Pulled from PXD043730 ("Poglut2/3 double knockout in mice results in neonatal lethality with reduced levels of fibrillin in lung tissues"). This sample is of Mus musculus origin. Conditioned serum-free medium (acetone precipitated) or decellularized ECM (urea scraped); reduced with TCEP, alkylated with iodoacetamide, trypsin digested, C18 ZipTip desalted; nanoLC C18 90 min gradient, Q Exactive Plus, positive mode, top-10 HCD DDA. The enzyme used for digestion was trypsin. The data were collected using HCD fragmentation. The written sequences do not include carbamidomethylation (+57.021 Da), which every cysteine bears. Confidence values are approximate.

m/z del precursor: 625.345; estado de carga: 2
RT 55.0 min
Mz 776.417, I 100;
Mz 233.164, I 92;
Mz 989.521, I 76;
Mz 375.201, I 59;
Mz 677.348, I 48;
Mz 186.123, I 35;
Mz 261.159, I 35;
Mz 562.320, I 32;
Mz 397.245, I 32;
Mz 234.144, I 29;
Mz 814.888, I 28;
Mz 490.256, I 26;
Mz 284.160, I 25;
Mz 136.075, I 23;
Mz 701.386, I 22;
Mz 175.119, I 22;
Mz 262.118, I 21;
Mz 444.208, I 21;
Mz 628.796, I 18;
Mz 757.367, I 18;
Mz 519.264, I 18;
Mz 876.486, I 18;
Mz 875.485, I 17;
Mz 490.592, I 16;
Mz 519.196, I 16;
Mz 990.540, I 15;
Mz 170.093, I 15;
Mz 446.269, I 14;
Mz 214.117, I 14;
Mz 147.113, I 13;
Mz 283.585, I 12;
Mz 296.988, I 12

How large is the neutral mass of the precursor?
With 1.00728 as the proton mass, (m/z − 1.00728) × 2 = 1248.675 Da.

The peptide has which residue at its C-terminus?
Lysine (K)

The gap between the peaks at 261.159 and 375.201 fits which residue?
It works out to 114.042, which fits asparagine (N) (residue mass 114.043).

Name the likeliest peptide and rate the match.
1. LFNVVDSAAVSK [almost certain]

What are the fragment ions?
147.113  y1
186.123  internal-NV-CO
214.117  internal-NV
233.164  a2
234.144  y2
261.159  b2
262.118  internal-FN
375.201  b3
562.320  y6
677.348  y7
776.417  y8
875.485  y9
876.486  y9 iso1
989.521  y10

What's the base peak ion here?
Ion: y8. m/z: 776.417. Corresponds to the last 8 residues (VDSAAVSK), charge 1+.